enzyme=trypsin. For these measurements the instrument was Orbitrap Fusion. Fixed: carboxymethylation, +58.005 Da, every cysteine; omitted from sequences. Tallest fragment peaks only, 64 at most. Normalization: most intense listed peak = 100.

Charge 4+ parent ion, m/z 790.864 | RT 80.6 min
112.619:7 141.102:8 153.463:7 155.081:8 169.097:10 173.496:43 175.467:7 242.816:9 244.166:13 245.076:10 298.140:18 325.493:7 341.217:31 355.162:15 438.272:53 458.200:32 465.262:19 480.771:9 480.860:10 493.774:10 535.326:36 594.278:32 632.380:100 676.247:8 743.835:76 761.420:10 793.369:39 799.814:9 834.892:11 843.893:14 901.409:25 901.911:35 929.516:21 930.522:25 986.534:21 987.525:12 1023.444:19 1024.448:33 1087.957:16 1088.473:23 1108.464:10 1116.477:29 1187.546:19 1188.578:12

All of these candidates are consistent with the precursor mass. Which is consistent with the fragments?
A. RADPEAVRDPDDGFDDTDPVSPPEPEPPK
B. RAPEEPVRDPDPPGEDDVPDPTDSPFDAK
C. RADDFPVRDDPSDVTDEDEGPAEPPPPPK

C: RADDFPVRDDPSDVTDEDEGPAEPPPPPK. Matched b and y ions: 2 for A, 1 for B and 20 for C.

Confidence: 0.99
Peaks accounted for: 244.166 y_2, 341.217 y_3, 438.272 y_4, 535.326 y_5, 632.380 y_6, 761.420 y_7, 929.516 y_9, 465.262 y_9^2+, 986.534 y_10, 493.774 y_10^2+, 458.200 b_4, 1187.546 b_10, 594.278 b_10^2+, 743.835 b_13^2+, 793.369 b_14^2+, 843.893 b_15^2+, 901.409 b_16^2+, 1023.444 b_18^2+, 1087.957 b_19^2+, 1116.477 b_20^2+, 834.892 b_15-18^2+, 141.102 PA-28 internal, 155.081 GP internal, 169.097 PA internal, 245.076 DE internal, 298.140 PAE internal, 355.162 EGPA internal, 901.911 b_16^2+ M+1, 930.522 y_9 M+1